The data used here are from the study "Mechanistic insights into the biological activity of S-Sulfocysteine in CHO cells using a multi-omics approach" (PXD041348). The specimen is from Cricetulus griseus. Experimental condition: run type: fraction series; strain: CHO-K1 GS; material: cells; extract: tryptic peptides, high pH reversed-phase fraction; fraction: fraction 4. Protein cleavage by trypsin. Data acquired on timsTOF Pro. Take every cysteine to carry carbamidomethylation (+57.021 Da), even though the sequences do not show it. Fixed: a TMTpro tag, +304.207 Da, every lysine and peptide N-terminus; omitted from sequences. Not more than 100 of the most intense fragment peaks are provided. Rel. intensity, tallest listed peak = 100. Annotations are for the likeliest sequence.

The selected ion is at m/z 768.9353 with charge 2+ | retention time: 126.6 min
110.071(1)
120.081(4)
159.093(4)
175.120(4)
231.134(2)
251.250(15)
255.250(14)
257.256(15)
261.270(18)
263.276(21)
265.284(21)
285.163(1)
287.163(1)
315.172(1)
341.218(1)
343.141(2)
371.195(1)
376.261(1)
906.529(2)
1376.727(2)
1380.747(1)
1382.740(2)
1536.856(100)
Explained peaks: 175.120: y1+ +R; 906.529: b7+; 1536.856: precursor+; 120.081: Imm-F; 159.093: Imm-W
Rank 1: AGGFVGLGNVWR
Match probability: 0.60
Measured neutral mass: 1535.856 Da